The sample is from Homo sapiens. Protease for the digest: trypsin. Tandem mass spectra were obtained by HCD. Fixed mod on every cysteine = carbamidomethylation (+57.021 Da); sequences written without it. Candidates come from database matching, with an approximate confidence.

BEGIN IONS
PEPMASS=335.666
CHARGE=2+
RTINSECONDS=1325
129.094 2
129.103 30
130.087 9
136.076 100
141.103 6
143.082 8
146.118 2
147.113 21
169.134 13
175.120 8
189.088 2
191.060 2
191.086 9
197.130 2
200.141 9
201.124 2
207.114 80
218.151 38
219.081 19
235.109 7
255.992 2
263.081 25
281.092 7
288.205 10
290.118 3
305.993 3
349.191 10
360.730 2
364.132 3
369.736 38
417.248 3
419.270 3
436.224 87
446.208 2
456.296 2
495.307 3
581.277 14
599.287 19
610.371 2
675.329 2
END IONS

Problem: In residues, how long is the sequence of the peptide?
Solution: Its length is 6 residues.

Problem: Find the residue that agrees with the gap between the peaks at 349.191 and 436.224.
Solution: Subtraction gives 87.033, which matches the residue mass of serine (S) (87.032).

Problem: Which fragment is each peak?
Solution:
  129.103 y1-H2O
  130.087 y1-NH3
  136.076 Imm-Y
  147.113 y1
  191.086 internal SM-CO
  200.141 y2-H2O
  201.124 y2-NH3
  207.114 a2
  218.151 y2
  219.081 internal SM
  235.109 b2
  290.118 internal SMA
  349.191 y3
  436.224 y4
  581.277 y5-H2O
  599.287 y5

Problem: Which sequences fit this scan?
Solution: AYSMAK (99%)

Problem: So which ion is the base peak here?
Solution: m/z 136.076 = Imm-Y; the immonium ion of tyrosine.

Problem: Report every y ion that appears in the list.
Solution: y1, y2, y3, y4 and y5.